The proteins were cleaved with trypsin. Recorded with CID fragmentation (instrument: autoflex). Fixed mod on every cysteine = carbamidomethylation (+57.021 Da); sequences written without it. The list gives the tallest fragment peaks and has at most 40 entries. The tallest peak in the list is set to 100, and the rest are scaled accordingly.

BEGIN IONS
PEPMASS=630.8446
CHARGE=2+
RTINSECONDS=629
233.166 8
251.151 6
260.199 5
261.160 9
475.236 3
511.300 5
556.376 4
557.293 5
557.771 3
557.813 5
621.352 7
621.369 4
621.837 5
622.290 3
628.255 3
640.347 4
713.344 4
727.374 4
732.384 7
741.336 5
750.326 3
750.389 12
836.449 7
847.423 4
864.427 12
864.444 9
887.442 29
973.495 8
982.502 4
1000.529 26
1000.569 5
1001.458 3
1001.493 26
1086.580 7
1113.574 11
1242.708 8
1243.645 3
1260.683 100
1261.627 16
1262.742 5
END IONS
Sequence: FLLHESHHIK, 0.99
Theoretical neutral mass: 1259.6775 Da | Precursor neutral mass: 1259.675 Da | Residues whose order the peaks leave open: F1-L2, I9-K10
Assigned peaks:
233.166 a_2
260.199 y_2
261.160 b_2
511.300 b_4
621.352 y_5
621.837 parent-H2O^2
640.347 b_5
727.374 b_6
732.384 y_6-H2O
750.389 y_6
864.444 b_7
887.442 y_7
973.495 a_8
1000.529 y_8
1001.493 b_8
1260.683 parent